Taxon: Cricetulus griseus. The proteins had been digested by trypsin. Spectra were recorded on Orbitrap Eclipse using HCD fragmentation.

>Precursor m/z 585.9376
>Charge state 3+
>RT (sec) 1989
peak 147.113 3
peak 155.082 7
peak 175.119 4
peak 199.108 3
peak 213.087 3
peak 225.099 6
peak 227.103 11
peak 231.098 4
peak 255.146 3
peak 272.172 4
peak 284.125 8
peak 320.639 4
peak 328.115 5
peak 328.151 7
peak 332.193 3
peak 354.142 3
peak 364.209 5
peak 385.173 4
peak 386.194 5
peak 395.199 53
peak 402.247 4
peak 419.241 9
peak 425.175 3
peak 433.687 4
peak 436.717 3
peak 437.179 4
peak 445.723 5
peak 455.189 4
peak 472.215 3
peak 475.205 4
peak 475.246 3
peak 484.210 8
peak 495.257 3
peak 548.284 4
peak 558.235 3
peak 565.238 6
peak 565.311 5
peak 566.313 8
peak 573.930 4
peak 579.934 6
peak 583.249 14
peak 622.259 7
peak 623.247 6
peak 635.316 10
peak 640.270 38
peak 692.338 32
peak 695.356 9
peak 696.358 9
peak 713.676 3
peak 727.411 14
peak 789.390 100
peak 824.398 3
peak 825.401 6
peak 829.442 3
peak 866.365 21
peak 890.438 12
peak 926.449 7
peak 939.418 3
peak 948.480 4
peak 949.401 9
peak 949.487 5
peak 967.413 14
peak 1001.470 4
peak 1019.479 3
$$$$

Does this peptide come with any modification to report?
No, nothing to report.

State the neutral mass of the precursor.
That works out to 1754.791 Da: (m/z − 1.00728) × 3.

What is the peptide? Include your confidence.
HSETQGPETPGSEFPR
Confidence: 99%
Other contenders: none close

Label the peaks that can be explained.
[(175.119, "y1"), (272.172, "y2"), (419.241, "y3"), (548.284, "y4"), (635.316, "y5"), (692.338, "y6"), (789.390, "y7"), (395.199, "y7 2+"), (890.438, "y8"), (445.723, "y8 2+"), (1019.479, "y9"), (225.099, "b2"), (354.142, "b3"), (455.189, "b4"), (583.249, "b5"), (640.270, "b6"), (320.639, "b6 2+"), (866.365, "b8"), (433.687, "b8 2+"), (967.413, "b9"), (484.210, "b9 2+"), (255.146, "y2-NH3"), (386.194, "y7-H2O 2+"), (436.717, "y8-H2O 2+"), (1001.470, "y9-H2O"), (437.179, "b4-H2O"), (565.238, "b5-H2O"), (622.259, "b6-H2O"), (623.247, "b6-NH3"), (425.175, "b8-NH3 2+"), (949.401, "b9-H2O"), (475.205, "b9-H2O 2+"), (939.418, "a9"), (579.934, "precursor-H2O 3+"), (155.082, "internal-GP"), (199.108, "internal-TP"), (213.087, "internal-ET-H2O"), (227.103, "internal-PE"), (231.098, "internal-ET"), (284.125, "internal-GPE"), (328.151, "internal-PET"), (385.173, "internal-GPET")]

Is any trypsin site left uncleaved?
No site was missed.

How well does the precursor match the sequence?
theoretical_mz=585.9359; error=+2.8 ppm.

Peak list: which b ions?
b2, b3, b4, b5, b6, b8 and b9.

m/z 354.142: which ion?
m/z 354.142 is assigned as b3, that is, the first 3 residues (HSE), charge 1+.